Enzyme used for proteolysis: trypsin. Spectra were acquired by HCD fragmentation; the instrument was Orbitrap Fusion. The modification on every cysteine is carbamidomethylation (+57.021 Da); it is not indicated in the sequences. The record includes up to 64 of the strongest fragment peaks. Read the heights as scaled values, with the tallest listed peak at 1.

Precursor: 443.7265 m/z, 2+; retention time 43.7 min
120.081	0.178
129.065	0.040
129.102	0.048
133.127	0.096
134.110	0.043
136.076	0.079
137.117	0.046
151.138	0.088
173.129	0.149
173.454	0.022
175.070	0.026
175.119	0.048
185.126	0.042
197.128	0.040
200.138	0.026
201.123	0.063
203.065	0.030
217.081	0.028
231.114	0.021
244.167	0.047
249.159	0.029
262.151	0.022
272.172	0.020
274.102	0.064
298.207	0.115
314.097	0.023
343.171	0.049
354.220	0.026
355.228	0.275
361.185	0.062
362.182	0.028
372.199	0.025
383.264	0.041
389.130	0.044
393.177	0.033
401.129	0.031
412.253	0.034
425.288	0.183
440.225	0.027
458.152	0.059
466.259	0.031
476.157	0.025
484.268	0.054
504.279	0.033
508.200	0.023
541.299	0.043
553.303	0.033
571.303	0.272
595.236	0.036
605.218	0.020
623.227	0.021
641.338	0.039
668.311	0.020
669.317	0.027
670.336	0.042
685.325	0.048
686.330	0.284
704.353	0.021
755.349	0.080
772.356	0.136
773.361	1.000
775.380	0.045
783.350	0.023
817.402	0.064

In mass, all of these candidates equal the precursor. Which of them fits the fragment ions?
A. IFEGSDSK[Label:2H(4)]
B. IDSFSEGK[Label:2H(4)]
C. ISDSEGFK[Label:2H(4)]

C, namely ISDSEGFK[Label:2H(4)].

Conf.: 0.99
Assignments: y7 773.361; y6 686.330; y3 355.228; y5 571.303; imm F 120.081; a2 173.129; y2 298.207; y1-H2O 133.127; y1 151.138; y7-H2O 755.349; internal-SEG 274.102; b2 201.123; y4 484.268; internal-DSEG 389.130; y1-NH3 134.110; y4-H2O 466.259; internal-SD 203.065; internal-SE 217.081; internal-SD-CO 175.070